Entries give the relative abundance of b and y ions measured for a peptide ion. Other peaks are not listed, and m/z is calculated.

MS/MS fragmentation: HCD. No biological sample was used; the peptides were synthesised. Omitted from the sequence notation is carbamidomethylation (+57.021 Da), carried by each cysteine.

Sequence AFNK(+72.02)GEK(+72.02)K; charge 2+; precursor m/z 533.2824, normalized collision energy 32
peak 147.113 92 y1
peak 219.113 83 b2
peak 267.140 1 b4^2
peak 333.156 25 b3
peak 347.229 114 y2
peak 367.208 7 y5^2
peak 424.230 44 y6^2
peak 476.271 16 y3
peak 497.764 26 y7^2
peak 533.293 999 y4
peak 590.293 11 b5
peak 719.336 11 b6
peak 733.409 80 y5
peak 847.452 234 y6
peak 994.520 16 y7

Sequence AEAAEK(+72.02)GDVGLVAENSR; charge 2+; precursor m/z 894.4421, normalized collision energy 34
peak 175.119 125 y1
peak 201.087 341 b2
peak 262.151 47 y2
peak 272.124 460 b3
peak 343.161 171 b4
peak 376.194 134 y3
peak 472.204 76 b5
peak 505.237 119 y4
peak 576.274 390 y5
peak 672.320 71 b6
peak 675.342 224 y6
peak 788.426 114 y7
peak 845.448 675 y8
peak 944.516 394 y9
peak 1059.543 193 y10
peak 1116.564 999 y11
peak 1316.680 400 y12
peak 1445.723 146 y13
peak 1516.760 83 y14
peak 1587.797 48 y15

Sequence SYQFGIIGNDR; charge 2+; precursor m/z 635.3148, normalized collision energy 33
peak 175.119 309 y1
peak 251.103 202 b2
peak 290.146 16 y2
peak 379.161 199 b3
peak 404.189 39 y3
peak 446.238 22 y8^2
peak 461.210 490 y4
peak 510.267 15 y9^2
peak 526.230 18 b4
peak 574.294 626 y5
peak 583.251 39 b5
peak 687.378 174 y6
peak 696.335 20 b6
peak 744.400 983 y7
peak 891.468 999 y8
peak 980.484 74 b9
peak 1019.527 248 y9

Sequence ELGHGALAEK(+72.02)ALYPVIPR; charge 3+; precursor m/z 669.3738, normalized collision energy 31
peak 175.119 56 y1
peak 219.111 3 b4^2
peak 243.134 23 b2
peak 272.172 212 y2
peak 283.140 9 b6^2
peak 291.192 323 y5^2
peak 339.682 1 b7^2
peak 372.724 72 y6^2
peak 385.256 109 y3
peak 437.214 27 b4
peak 484.324 102 y4
peak 494.236 20 b5
peak 539.780 187 b10^2
peak 565.273 68 b6
peak 575.299 169 b11^2
peak 581.377 999 y5
peak 631.841 9 b12^2
peak 678.357 112 b7
peak 713.372 8 b13^2
peak 744.440 472 y6
peak 749.394 123 b8
peak 761.899 2 b14^2
peak 857.524 208 y7
peak 878.437 148 b9
peak 928.561 142 y8
peak 1078.553 100 b10
peak 1128.678 18 y9
peak 1149.590 183 b11
peak 1257.720 1 y10
peak 1262.674 68 b12
peak 1425.737 23 b13

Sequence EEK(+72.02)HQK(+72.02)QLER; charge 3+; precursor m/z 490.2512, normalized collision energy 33
peak 175.119 695 y1
peak 209.126 24 y3^2
peak 259.092 28 b2
peak 304.162 421 y2
peak 373.214 50 y5^2
peak 417.246 999 y3
peak 505.773 553 y7^2
peak 545.304 851 y4
peak 605.831 265 y8^2
peak 670.352 43 y9^2
peak 724.326 234 b5
peak 745.420 312 y5
peak 873.479 315 y6
peak 1010.538 52 y7

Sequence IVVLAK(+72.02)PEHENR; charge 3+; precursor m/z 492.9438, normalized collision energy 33
peak 175.119 78 y1
peak 213.160 311 b2
peak 278.135 28 y4^2
peak 289.162 68 y2
peak 312.228 47 b3
peak 391.183 148 y6^2
peak 418.204 35 y3
peak 491.241 148 y7^2
peak 526.760 85 y8^2
peak 555.263 85 y4
peak 583.302 102 y9^2
peak 632.836 63 y10^2
peak 684.306 35 y5
peak 781.359 999 y6
peak 981.475 80 y7
peak 1052.512 185 y8
peak 1165.596 46 y9

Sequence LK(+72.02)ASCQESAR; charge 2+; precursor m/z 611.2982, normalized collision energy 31
peak 175.119 154 y1
peak 246.156 47 y2
peak 314.207 999 b2
peak 316.657 1 b5^2
peak 333.188 180 y3
peak 385.245 315 b3
peak 462.231 107 y4
peak 472.277 31 b4
peak 524.242 2 b9^2
peak 590.289 132 y5
peak 632.307 2 b5
peak 889.408 2 b7
peak 1047.478 3 b9

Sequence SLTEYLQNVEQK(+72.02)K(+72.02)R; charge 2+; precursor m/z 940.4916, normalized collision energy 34
peak 175.119 999 y1
peak 201.123 471 b2
peak 302.171 306 b3
peak 375.235 193 y2
peak 431.214 123 b4
peak 575.351 110 y3
peak 703.410 213 y4
peak 832.452 534 y5
peak 931.521 232 y6
peak 1045.564 459 y7
peak 1173.622 297 y8
peak 1286.706 312 y9
peak 1449.770 165 y10